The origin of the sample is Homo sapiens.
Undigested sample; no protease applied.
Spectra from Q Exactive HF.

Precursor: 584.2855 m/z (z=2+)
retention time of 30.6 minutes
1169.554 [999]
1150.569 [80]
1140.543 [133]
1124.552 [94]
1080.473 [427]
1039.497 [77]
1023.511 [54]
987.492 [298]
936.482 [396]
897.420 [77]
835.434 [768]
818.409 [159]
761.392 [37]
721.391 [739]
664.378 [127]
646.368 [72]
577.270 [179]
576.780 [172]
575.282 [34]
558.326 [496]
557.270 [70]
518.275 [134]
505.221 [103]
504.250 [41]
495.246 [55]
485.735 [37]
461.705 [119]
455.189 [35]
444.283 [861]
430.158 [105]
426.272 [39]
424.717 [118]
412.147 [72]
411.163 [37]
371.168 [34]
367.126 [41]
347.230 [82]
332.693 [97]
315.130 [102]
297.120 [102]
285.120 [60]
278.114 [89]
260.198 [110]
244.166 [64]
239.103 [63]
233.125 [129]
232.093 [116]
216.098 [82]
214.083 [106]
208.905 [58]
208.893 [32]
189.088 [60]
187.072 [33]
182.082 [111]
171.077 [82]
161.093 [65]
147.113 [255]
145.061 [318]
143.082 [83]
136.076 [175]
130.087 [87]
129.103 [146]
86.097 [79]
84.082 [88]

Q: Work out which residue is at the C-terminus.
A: That is lysine (K).

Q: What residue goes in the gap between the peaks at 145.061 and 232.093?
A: A gap of 87.032 fits serine (S), residue mass 87.032.

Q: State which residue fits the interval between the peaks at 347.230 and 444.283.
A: Here the gap is 97.053, a match for proline (P) with its residue mass of 97.053.

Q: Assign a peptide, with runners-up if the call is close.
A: SGSTNYNPSLK, very high, 99%

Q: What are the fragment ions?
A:
m/z 444.28: y4+
m/z 835.43: y7+
m/z 721.39: y6+
m/z 558.33: y5+
m/z 936.48: y8+
m/z 145.06: b2+
m/z 147.11: y1+
m/z 136.08: imm Y
m/z 818.41: y7-NH3+
m/z 129.10: y1-H2O+
m/z 232.09: b3+
m/z 260.20: y2+
m/z 214.08: b3-H2O+
m/z 430.16: b5-NH3+
m/z 315.13: b4-H2O+
m/z 278.11: int. NY
m/z 84.08: imm K-NH3
m/z 130.09: y1-NH3+
m/z 216.10: int. TN
m/z 171.08: int. ST-H2O
m/z 347.23: y3+
m/z 86.10: imm L/I
m/z 161.09: int. ST-CO
m/z 189.09: int. ST
m/z 1023.51: y9+
m/z 426.27: y4-H2O+
m/z 575.28: precursor-H2O++